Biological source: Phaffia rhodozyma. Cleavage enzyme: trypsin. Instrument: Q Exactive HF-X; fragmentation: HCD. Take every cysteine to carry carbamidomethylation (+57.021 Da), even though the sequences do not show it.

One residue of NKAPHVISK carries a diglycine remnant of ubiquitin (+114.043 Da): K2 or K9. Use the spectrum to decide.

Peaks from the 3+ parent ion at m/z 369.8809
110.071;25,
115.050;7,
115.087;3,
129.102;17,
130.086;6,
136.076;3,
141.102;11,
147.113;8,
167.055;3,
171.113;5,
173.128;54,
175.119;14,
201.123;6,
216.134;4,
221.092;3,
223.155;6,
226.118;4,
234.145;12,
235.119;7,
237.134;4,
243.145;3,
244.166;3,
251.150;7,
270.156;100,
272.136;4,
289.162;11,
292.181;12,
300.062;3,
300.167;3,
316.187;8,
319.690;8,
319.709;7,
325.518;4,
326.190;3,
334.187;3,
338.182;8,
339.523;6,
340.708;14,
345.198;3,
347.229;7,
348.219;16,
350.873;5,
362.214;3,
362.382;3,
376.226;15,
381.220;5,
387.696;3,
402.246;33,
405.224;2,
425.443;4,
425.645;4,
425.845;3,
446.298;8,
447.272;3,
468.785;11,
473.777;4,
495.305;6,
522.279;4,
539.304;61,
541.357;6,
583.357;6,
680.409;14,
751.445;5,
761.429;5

K2 carries the modification: NK[GG]APHVISK. K2 fits y6^2 at 340.708, y7^2 at 376.226 and y6 at 680.409; the alternative, K9, fails to.

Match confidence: 99%
Ion assignments: 110.071 imm H; 129.102 y1-H2O; 130.086 y1-NH3; 147.113 y1; 216.134 y2-H2O; 234.145 y2; 292.181 y5^2; 334.187 internal-PHV; 340.708 y6^2; 347.229 y3; 376.226 y7^2; 405.224 internal-APHV; 446.298 y4; 447.272 internal-PHVI; 583.357 y5; 680.409 y6; 751.445 y7